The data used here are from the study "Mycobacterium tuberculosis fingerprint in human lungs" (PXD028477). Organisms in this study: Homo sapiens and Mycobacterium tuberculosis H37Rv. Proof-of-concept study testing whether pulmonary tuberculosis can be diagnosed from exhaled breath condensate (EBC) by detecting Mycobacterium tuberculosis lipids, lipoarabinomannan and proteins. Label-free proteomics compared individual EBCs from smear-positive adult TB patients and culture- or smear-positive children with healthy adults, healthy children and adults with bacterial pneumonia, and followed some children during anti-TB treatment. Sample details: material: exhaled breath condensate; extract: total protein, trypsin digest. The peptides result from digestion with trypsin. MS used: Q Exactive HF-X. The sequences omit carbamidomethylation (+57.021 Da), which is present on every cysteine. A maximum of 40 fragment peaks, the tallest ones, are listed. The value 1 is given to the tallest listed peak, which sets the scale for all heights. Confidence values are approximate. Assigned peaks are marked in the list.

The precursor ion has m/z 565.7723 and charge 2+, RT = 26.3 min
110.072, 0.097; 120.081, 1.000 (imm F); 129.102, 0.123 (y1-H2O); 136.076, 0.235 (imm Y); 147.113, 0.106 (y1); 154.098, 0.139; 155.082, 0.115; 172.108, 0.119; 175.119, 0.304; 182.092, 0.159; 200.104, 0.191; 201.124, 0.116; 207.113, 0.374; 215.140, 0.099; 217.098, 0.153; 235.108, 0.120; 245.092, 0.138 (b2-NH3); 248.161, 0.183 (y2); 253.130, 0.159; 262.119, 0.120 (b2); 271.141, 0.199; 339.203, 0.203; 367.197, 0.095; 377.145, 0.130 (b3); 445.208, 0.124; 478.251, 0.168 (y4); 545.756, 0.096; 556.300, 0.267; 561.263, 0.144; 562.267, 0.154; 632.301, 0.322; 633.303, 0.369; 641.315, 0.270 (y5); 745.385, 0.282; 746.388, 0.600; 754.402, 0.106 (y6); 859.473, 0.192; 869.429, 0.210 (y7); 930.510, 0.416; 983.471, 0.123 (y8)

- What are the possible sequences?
  FNDLYTETK, confident
Another precursor seems to contribute: QAAILAAEADR/2 at m/z 564.81, with 175.119 (y1) | 200.104 (b2) | 271.141 (b3) | 561.263 (y5) | 632.301 (y6) | 745.385 (y7)